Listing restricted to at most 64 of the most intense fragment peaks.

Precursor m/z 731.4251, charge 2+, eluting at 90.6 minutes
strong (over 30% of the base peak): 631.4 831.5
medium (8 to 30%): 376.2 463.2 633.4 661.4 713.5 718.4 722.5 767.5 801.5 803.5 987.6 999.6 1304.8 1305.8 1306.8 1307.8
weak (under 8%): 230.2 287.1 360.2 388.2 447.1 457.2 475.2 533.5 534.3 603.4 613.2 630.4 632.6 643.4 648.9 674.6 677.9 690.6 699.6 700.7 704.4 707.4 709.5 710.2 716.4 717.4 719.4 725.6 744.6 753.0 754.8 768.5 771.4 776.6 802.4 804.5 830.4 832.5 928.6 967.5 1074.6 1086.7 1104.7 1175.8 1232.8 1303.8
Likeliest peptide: [TMT6plex]-GTSWGLPASK[TMT6plex] - 0.99
Modifications: a TMT 6/10/11-plex tag on the N-terminus and a TMT 6/10/11-plex tag on K10
Molecular formula: C61[13C]8H110N14[15N]2O18
Error: -2.5 ppm
Order taken from the database: none
Fragment assignments: b1 287.1; a2 360.2; y1 376.2; b2 388.2; b3-H2O 457.2; y2 463.2; b3 475.2; y3 534.3; y4 631.4; y4 isotope 632.6; a4 633.4; b4-H2O 643.4; b4 661.4; b5 718.4; b5 isotope 719.4; parent-H2O 2+ 722.5; y5 744.6; y6 801.5; y6 isotope 802.4; a6 803.5; b6 831.5; b6 isotope 832.5; b7 928.6; y7 987.6; b8 999.6; y8 1074.6; b9 1086.7; y9 1175.8

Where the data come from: Sampled organism(s): Homo sapiens. Digestion of the proteins employed trypsin. Note that the data were acquired on Orbitrap Fusion with CID fragmentation. Fragment tolerance: 0.5 m/z.